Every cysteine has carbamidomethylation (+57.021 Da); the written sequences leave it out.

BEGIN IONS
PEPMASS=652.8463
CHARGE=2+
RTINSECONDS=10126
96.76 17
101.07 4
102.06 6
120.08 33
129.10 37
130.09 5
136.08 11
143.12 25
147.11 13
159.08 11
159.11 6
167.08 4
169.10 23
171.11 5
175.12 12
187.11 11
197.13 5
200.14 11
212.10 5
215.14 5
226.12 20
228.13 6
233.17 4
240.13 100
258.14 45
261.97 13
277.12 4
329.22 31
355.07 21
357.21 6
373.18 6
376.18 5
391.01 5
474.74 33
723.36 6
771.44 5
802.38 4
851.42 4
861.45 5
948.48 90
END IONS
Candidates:
  VSAVPQFSINDK [almost certain]
Calculated mass: 1303.6772 Da
Mass error: +0.6 ppm
Cleavages seen: 7 of 11
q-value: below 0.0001
Precursor neutral mass: 1303.678 Da
Order taken from the database: V1-S2, F7-I9, N10-D11
Matched peaks: 101.07 [Imm-Q] | 120.08 [Imm-F] | 129.10 [y1-18] | 130.09 [y1-17] | 143.12 [int(AV-28)] | 147.11 [y1] | 159.08 [int(SA)] | 159.11 [a2] | 169.10 [b2-18] | 171.11 [int(AV)] | 187.11 [b2] | 197.13 [int(VP)] | 200.14 [int(IN-28)] | 226.12 [int(PQ)] | 228.13 [int(IN)] | 240.13 [b3-18] | 258.14 [b3] | 329.22 [a4] | 357.21 [b4] | 373.18 [int(PQF)] | 376.18 [y3] | 474.74 [y8(2+)] | 723.36 [y6] | 851.42 [y7] | 948.48 [y8]

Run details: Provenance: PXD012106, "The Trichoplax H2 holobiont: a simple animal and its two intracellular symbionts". In terms of species, the sample is from Trichoplax sp. H2. Conditions of this sample: material: whole animals. Protein digestion was performed with trypsin. Instrument: Q Exactive, HCD.